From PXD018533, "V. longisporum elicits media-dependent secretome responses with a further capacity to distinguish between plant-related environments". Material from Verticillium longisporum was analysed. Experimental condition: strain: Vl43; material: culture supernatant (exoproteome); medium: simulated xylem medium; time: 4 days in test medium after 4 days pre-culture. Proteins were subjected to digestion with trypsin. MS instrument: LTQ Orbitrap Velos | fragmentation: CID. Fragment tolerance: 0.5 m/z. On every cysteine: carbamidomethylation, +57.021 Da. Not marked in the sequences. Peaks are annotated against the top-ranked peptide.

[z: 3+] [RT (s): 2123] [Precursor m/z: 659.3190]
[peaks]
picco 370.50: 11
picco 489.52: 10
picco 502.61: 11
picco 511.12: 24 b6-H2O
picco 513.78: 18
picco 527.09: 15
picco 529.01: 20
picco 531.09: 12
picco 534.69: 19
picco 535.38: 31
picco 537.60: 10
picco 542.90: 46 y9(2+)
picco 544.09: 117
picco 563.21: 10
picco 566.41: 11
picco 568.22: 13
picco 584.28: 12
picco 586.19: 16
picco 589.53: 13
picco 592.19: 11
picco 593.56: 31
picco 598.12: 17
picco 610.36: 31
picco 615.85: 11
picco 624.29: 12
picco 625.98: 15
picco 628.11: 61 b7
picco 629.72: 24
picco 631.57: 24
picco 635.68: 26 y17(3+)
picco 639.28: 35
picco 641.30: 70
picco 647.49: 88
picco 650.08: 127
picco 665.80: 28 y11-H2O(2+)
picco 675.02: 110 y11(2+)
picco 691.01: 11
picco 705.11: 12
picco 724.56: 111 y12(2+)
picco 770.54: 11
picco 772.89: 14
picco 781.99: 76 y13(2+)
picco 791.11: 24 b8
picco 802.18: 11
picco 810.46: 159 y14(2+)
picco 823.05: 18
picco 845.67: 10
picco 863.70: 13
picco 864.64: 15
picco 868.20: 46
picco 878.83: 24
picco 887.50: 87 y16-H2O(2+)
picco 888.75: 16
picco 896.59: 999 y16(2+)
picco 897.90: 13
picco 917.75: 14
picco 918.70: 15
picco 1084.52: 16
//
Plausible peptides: {"ALGDGDVYTPHLM[+15.9949]TQVDK": 0.99}
PTMs: oxidation on M13
Error: -0.3 ppm
Matched intensity: 61%
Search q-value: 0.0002
Neutral mass: 1974.935 Da
Residues whose order the peaks leave open: G3-D4, P10-K18